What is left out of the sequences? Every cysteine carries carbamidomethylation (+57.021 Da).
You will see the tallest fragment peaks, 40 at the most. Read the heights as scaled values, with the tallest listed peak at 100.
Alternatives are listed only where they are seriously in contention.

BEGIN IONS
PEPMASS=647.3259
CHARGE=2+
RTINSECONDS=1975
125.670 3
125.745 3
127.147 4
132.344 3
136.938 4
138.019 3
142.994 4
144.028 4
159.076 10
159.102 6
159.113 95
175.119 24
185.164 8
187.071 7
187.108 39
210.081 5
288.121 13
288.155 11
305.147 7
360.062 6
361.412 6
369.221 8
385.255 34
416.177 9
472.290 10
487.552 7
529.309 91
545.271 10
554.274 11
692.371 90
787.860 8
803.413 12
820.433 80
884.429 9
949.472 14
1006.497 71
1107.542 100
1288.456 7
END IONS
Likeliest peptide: SVTGEQYGSPIR (confidence 99%)
Elemental formula: C55H88N16O20
Monoisotopic mass: 1292.6361 Da
Mass error: +0.9 ppm
Share of listed intensity explained: 86%
Bond coverage: 9 of 11
Source protein: Stromal cell-derived factor 2-like protein 1 (SDF2L1, Q9HCN8)
Organism: Homo sapiens
Precursor neutral mass: 1292.637 Da
Stretches of unproven order: S1-V2, P10-I11
Ions assigned: 159.076 -> int(TG), 159.113 -> a(2), 175.119 -> y(1), 187.071 -> int(GE), 187.108 -> b(2), 288.121 -> int(TGE), 288.155 -> b(3), 385.255 -> y(3), 416.177 -> int(TGEQ), 472.290 -> y(4), 529.309 -> y(5), 545.271 -> y(10)-18(2+), 554.274 -> y(10)(2+), 692.371 -> y(6), 820.433 -> y(7), 949.472 -> y(8), 1006.497 -> y(9), 1107.542 -> y(10)

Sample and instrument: Source species: Homo sapiens. Frag. method: HCD.